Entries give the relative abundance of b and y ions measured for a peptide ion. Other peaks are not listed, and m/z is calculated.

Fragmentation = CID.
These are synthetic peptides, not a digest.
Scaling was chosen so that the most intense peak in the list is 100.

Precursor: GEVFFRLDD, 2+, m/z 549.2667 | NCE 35
<pre>
187.0713=9 b2
249.0717=7 y2
286.1397=18 b3
362.1558=4 y3
406.7005=3 y6^2
425.2345=3 b7^2
433.2082=11 b4
456.2347=21 y7^2
482.7480=50 b8^2
518.2569=38 y4
520.7560=100 y8^2
580.2766=6 b5
665.3253=38 y5
736.3777=12 b6
812.3937=56 y6
849.4617=13 b7
911.4622=16 y7
964.4887=7 b8
</pre>

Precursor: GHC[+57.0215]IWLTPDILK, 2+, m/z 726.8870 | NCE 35
<pre>
260.1969=4 y2
355.1183=33 b3
373.2809=8 y3
468.2024=27 b4
488.3079=2 y4
540.7502=2 b9^2
585.3607=50 y5
597.2922=4 b10^2
654.2817=33 b5
686.4083=63 y6
698.3763=8 y11^2
767.3657=48 b6
799.4924=52 y7
868.4134=35 b7
985.5717=100 y8
1080.4932=8 b9
1098.6558=46 y9
1193.5771=10 b10
1258.6864=63 y10
1306.6613=8 b11
</pre>

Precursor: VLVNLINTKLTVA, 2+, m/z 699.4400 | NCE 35
<pre>
213.1598=2 b2
290.1711=2 y3
312.2282=4 b3
403.2551=2 y4
426.2711=4 b4
531.3501=11 y5
539.3552=27 b5
554.8581=7 b10^2
593.3637=7 y11^2
605.3819=78 b11^2
632.3978=18 y6
652.4392=40 b6
654.9161=100 b12^2
746.4407=27 y7
766.4822=7 b7
859.5247=33 y8
867.5298=9 b8
972.6088=4 y9
995.6248=13 b9
1086.6517=11 y10
1108.7089=22 b10
1185.7201=4 y11
1209.7566=49 b11
</pre>

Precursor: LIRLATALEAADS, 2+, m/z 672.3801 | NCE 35
<pre>
221.0768=3 y2
292.1139=2 y3
363.1510=5 y4
383.2765=4 b3
426.7869=3 b8^2
491.3082=9 b9^2
492.1936=16 y5
496.3606=5 b4
526.8268=44 b10^2
559.2960=2 y11^2
562.3453=30 b11^2
567.3977=18 b5
605.2777=10 y6
615.8381=3 y12^2
619.8588=100 b12^2
739.4825=16 b7
777.3625=7 y8
848.3996=1 y9
852.5665=41 b8
961.4836=2 y10
981.6091=33 b9
1052.6462=17 b10
1117.5848=2 y11
1123.6833=16 b11
</pre>

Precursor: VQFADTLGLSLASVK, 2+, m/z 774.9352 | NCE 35
<pre>
228.1343=13 b2
246.1812=3 y2
333.2133=29 y3
375.2027=18 b3
404.2504=17 y4
444.2816=3 y9^2
446.2398=8 b4
517.3344=23 y5
561.2667=13 b5
604.3665=71 y6
661.3718=13 y13^2
662.3144=14 b6
717.4505=29 y7
725.4010=6 y14^2
832.4199=12 b8
887.5560=34 y9
945.5040=35 b9
988.6037=27 y10
1032.5360=8 b10
1103.6306=40 y11
1145.6201=5 b11
1174.6677=36 y12
1216.6572=19 b12
1303.6892=9 b13
1321.7362=100 y13
1402.7577=3 b14
</pre>